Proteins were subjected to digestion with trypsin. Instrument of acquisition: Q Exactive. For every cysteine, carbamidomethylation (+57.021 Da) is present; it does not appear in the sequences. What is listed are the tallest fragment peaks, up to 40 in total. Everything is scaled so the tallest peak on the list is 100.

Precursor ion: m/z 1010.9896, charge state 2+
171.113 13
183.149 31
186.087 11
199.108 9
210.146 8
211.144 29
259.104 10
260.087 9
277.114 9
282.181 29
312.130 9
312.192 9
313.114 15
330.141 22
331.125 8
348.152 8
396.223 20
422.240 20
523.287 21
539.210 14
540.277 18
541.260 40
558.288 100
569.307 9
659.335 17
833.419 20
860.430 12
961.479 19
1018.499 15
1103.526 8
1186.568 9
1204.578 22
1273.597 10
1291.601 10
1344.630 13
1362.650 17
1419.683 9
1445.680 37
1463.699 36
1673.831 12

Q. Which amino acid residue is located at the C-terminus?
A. It is serine (S).

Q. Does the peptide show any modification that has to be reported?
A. No.

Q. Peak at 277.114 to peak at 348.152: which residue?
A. That is a gap of 71.038, so it matches alanine (A) (residue mass 71.037).

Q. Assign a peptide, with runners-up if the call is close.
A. TPPAGVFYQGWSATPIANGS
Posterior probability: 0.99

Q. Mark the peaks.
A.
y3	277.114
y4	348.152
y6	558.288
y7	659.335
b2	199.108
b6	523.287
b8	833.419
b9	961.479
b10	1018.499
b11	1204.578
b12	1291.601
b13	1362.650
b14	1463.699
b16	1673.831
y3-H2O	259.104
y3-NH3	260.087
y4-H2O	330.141
y4-NH3	331.125
y6-H2O	540.277
y6-NH3	541.260
b11-H2O	1186.568
b12-H2O	1273.597
b13-H2O	1344.630
b14-H2O	1445.680
a2	171.113
int. PI-CO	183.149
int. QG	186.087
int. PI	211.144
int. PIA	282.181
int. TPI	312.192
int. PIAN	396.223
int. PPAGV	422.240
int. PPAGVF	569.307

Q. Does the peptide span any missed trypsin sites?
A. No missed cleavages.

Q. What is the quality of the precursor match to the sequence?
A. theoretical_mz=1010.9918; error=-2.2 ppm.

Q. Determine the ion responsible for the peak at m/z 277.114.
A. The signal at m/z 277.114 is annotated y3: the last 3 residues (NGS), charge 1+.